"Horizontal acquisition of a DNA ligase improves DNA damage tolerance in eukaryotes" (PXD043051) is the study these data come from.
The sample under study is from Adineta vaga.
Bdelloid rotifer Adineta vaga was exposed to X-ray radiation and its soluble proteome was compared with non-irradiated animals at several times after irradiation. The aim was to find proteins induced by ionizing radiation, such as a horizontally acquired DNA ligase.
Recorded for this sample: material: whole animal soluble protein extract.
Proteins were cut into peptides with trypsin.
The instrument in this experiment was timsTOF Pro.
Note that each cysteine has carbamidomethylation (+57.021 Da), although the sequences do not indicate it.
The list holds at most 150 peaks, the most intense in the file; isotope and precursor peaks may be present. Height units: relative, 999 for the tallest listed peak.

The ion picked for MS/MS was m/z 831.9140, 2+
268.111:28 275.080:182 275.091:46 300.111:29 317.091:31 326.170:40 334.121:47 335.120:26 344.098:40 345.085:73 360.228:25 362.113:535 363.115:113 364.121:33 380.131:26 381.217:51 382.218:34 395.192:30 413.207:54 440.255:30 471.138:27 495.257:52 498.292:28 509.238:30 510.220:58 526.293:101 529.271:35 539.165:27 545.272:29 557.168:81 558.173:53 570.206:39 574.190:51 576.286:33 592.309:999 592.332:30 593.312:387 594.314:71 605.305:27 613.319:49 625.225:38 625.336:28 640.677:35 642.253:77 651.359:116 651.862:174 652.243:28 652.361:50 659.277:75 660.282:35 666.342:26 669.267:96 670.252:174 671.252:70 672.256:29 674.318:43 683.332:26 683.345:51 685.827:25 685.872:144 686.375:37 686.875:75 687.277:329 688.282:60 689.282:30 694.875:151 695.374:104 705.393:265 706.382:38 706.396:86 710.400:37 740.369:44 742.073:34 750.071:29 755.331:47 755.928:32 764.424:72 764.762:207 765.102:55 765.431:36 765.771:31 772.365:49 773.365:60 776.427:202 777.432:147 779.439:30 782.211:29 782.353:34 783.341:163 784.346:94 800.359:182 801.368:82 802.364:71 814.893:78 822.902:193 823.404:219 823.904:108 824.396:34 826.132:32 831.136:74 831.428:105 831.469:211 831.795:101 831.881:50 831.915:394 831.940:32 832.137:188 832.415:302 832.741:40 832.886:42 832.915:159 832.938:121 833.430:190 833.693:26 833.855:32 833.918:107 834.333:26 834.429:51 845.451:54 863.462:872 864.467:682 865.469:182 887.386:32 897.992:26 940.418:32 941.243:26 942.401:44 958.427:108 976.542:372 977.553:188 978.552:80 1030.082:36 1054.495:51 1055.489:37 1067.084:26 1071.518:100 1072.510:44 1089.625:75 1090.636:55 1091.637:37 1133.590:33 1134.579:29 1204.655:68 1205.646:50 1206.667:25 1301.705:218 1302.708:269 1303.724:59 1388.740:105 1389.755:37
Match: CNSPDLISALPNSFK [99%]
Elemental formula: C72H115N19O24S
Theoretical neutral mass: 1661.8083 Da
Intensity explained: 73%
Precursor neutral mass: 1661.813 Da
Stretches of unproven order: C1-N2, S13-K15
Explained peaks:
  381.217 y3
  495.257 y4
  592.309 y5
  705.393 y6
  776.427 y7
  863.462 y8
  976.542 y9
  1089.625 y10
  1204.655 y11
  1301.705 y12
  651.359 y12 2+
  1388.740 y13
  694.875 y13 2+
  275.080 b2
  362.113 b3
  574.190 b5
  687.277 b6
  800.359 b7
  887.386 b8
  958.427 b9
  1071.518 b10
  845.451 y8-H2O
  685.872 y13-H2O 2+
  344.098 b3-H2O
  345.085 b3-NH3
  557.168 b5-NH3
  669.267 b6-H2O
  670.252 b6-NH3
  782.353 b7-H2O
  783.341 b7-NH3
  940.418 b9-H2O
  1054.495 b10-NH3
  334.121 a3
  659.277 a6
  772.365 a7
  822.902 precursor-H2O 2+
  823.404 precursor-NH3 2+
  831.915 precursor 2+
  326.170 int. PDL
  363.115 b3 iso1
  364.121 b3 iso2
  558.173 b5-NH3 iso1
  593.312 y5 iso1
  594.314 y5 iso2
  651.862 y12 2+ iso1
  652.361 y12 2+ iso2
  660.282 a6 iso1
  671.252 b6-NH3 iso1
  672.256 b6-NH3 iso2
  686.375 y13-H2O 2+ iso1
  688.282 b6 iso1
  689.282 b6 iso2
  695.374 y13 2+ iso1
  706.396 y6 iso1
  777.432 y7 iso1
  784.346 b7-NH3 iso1
  801.368 b7 iso1
  802.364 b7 iso2
  823.904 precursor-NH3 2+ iso1
  832.415 precursor 2+ iso1
  832.915 precursor 2+ iso2
  864.467 y8 iso1
  865.469 y8 iso2
  977.553 y9 iso1
  978.552 y9 iso2
  1090.636 y10 iso1
  1091.637 y10 iso2
  1302.708 y12 iso1
  1389.755 y13 iso1